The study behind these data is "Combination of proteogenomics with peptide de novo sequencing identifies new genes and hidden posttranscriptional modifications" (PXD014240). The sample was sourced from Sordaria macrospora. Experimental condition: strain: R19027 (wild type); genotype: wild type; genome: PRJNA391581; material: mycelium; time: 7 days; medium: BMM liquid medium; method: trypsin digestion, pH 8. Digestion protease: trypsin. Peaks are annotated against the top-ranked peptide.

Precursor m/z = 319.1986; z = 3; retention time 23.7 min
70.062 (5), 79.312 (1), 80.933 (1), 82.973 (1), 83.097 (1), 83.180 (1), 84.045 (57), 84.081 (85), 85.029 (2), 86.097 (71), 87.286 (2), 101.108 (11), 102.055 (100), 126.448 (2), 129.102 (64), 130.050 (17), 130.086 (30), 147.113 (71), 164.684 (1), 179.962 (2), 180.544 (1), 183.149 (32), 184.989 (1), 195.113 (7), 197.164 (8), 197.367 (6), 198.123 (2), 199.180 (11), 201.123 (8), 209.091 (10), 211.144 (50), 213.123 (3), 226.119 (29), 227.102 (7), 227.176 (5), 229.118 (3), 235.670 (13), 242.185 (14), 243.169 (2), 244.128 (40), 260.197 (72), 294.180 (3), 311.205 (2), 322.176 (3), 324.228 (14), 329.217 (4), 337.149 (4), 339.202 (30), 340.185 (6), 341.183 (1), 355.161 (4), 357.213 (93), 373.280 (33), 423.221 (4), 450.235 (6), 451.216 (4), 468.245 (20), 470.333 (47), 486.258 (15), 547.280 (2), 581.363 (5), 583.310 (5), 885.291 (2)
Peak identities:
imm E	102.055
b3	357.213
imm K-NH3	84.081
y2	260.197
y1	147.113
imm L/I	86.097
y1-H2O	129.102
imm E-H2O	84.045
internal PL	211.144
y4	470.333
b2	244.128
y3	373.280
internal PL-CO	183.149
y1-NH3	130.086
b3-H2O	339.202
b2-H2O	226.119
b4-H2O	468.245
b4	486.258
internal PLL	324.228
y2-H2O	242.185
y4++	235.670
a1	101.108
internal LL-CO	199.180
internal DL-CO	201.123
b2-NH3	227.102
b3-NH3	340.185
b5	583.310
y5-H2O	581.363
internal LL	227.176
a3	329.217
internal DL	229.118
y2-NH3	243.169
Matches: {"KDLEPLLK": "firm, 99%"}
PTMs: none; Chemical formula: C44H78N10O13; Monoisotopic mass: 954.5750 Da; Precursor mass error: -1.1 ppm; Bond coverage: 6 of 7; Residues the ladder does not order: K1-D2